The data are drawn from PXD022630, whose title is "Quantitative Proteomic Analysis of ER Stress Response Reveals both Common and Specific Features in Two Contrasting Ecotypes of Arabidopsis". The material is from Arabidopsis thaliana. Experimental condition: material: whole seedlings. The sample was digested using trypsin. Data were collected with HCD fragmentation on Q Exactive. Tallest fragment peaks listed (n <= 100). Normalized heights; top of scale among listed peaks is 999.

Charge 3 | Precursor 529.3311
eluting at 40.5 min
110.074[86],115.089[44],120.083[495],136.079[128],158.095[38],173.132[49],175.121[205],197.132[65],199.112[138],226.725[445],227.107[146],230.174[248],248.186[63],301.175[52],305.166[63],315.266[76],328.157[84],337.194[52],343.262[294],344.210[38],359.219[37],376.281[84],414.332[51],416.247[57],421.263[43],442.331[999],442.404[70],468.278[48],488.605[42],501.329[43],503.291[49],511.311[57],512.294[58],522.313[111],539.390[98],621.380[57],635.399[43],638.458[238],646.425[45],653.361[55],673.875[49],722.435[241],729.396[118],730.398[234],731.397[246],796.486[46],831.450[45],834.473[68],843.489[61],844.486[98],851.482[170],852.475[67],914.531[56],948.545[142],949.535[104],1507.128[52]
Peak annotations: 175.121 (y1) | 421.263 (y3) | 522.313 (y4) | 621.380 (y5) | 722.435 (y6) | 851.482 (y7) | 948.545 (y8) | 343.262 (b1) | 442.331 (b2) | 539.390 (b3) | 638.458 (b4) | 158.095 (y1-17) | 305.166 (y2-17) | 315.266 (a1) | 414.332 (a2) | 197.132 (VP internal) | 199.112 (PE-28 internal) | 227.107 (PE internal) | 328.157 (PET internal) | 120.083 (imm F) | 230.174 (intact tag) | 852.475 (y7 13C) | 949.535 (y8 13C)
Putative IDs:
1. (tmt)-LVPVPETVTVFR [0.99]
Mods: a TMT 6/10/11-plex tag on the N-terminus
Chemical formula: C72[13C]4H125N16[15N]O19
Monoisotopic mass: 1584.9442 Da
Precursor mass error: +17.2 ppm
Order not fixed by the main ion series: V10-F11